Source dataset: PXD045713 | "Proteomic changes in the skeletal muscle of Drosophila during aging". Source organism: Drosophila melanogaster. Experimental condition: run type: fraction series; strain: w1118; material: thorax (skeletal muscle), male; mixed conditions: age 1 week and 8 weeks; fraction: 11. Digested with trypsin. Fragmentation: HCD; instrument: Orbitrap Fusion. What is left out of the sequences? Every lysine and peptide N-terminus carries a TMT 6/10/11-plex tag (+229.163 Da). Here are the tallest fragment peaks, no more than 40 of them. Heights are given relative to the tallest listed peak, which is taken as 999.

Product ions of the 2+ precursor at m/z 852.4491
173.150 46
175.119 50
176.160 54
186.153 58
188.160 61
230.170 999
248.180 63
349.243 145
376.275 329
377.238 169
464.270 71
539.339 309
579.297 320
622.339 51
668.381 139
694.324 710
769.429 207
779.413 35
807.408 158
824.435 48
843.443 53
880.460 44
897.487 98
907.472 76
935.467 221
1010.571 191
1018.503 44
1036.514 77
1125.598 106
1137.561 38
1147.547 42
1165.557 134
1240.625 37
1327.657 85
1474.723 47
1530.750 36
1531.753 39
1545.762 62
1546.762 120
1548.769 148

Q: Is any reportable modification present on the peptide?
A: Nope.

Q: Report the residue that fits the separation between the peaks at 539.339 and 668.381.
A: Peak-to-peak difference 129.042; matches glutamate (E), residue mass 129.043.

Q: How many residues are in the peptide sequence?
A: Length: 10 residues.

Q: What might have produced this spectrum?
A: FSDDLQTEYK (prob. 0.99)

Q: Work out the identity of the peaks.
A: 230.170 -> whole tag, 349.243 -> a1, 376.275 -> y1, 377.238 -> b1, 464.270 -> b2, 539.339 -> y2, 579.297 -> b3, 668.381 -> y3, 694.324 -> b4, 769.429 -> y4, 779.413 -> a5, 807.408 -> b5, 843.443 -> precursor-H2O²⁺, 880.460 -> y5-NH3, 897.487 -> y5, 907.472 -> a6, 935.467 -> b6, 1010.571 -> y6, 1018.503 -> b7-H2O, 1036.514 -> b7, 1125.598 -> y7, 1137.561 -> a8, 1147.547 -> b8-H2O, 1165.557 -> b8, 1240.625 -> y8, 1327.657 -> y9

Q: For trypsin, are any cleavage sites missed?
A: None were missed.